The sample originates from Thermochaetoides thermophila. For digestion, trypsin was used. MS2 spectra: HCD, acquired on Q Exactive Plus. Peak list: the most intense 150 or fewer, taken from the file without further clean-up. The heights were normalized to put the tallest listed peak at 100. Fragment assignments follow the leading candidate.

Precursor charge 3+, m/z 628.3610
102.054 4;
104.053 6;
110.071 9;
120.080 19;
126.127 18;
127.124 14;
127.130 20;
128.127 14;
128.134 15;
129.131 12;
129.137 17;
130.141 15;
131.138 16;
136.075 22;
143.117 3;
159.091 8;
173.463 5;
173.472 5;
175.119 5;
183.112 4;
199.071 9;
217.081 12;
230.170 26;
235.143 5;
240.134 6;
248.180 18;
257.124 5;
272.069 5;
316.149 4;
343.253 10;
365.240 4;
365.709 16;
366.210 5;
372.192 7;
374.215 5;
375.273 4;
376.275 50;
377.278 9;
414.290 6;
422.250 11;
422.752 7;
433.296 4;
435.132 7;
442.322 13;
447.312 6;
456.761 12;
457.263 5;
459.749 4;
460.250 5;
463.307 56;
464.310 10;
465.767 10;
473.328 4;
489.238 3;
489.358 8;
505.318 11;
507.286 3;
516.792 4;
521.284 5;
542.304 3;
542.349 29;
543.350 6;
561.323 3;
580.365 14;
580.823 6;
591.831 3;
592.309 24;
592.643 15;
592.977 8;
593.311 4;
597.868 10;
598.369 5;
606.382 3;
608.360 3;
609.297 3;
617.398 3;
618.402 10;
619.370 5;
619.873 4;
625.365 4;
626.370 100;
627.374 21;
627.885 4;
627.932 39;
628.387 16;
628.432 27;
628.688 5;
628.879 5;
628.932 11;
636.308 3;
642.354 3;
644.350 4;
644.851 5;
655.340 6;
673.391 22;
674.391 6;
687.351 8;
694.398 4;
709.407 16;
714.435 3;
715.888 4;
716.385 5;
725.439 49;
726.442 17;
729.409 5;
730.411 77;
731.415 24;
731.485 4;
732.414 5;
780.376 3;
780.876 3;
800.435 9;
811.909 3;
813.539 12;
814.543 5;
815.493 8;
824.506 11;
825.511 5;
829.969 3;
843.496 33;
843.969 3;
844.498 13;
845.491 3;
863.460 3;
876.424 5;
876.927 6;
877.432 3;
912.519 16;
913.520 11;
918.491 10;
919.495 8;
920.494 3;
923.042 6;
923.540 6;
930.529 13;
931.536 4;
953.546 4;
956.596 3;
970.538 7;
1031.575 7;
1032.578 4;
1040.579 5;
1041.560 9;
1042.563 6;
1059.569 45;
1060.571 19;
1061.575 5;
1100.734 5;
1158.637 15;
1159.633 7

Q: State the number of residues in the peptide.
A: Residue count: 13.

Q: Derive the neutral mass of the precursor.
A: It is 1882.061 Da, since (m/z − 1.00728) × 3 gives that value.

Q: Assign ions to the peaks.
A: 376.275 (y1 +K(tmt)); 463.307 (y2 +S); 626.370 (y3 +Y); 725.439 (y4 +V); 824.506 (y5 +V); 953.546 (y6 +E); 1040.579 (y7 +S); 343.253 (b1 +(tmt)-I); 414.290 (b2 +A); 542.349 (b3 +Q); 673.391 (b4 +M); 730.411 (b5 +G); 843.496 (b6 +I); 930.529 (b7 +S); 1059.569 (b8 +E); 1158.637 (b9 +V); 608.360 (y3-H2O); 912.519 (b7-H2O); 1041.560 (b8-H2O); 1031.575 (a8); 199.071 (internal SE-H2O); 217.081 (internal SE); 316.149 (internal SEV); 102.054 (imm. E); 104.053 (imm. M); 136.075 (imm. Y); 230.170 (intact tag); 126.127 (reporter ion); 127.124 (reporter ion); 127.130 (reporter ion); 128.127 (reporter ion); 128.134 (reporter ion); 129.131 (reporter ion); 129.137 (reporter ion); 130.141 (reporter ion); 131.138 (reporter ion); 377.278 (y1 iso1); 464.310 (y2 iso1); 543.350 (b3 iso1); 627.374 (y3 iso1); 674.391 (b4 iso1); 726.442 (y4 iso1); 731.415 (b5 iso1); 732.414 (b5 iso2); 825.511 (y5 iso1); 844.498 (b6 iso1); 913.520 (b7-H2O iso1); 931.536 (b7 iso1); 1032.578 (a8 iso1); 1042.563 (b8-H2O iso1); 1060.571 (b8 iso1); 1061.575 (b8 iso2); 1159.633 (b9 iso1)

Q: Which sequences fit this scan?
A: (tmt)-IAQMGISEVVYSK(tmt) - 99%

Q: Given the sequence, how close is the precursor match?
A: Error in ppm: -1.5 (calculated m/z 628.3619).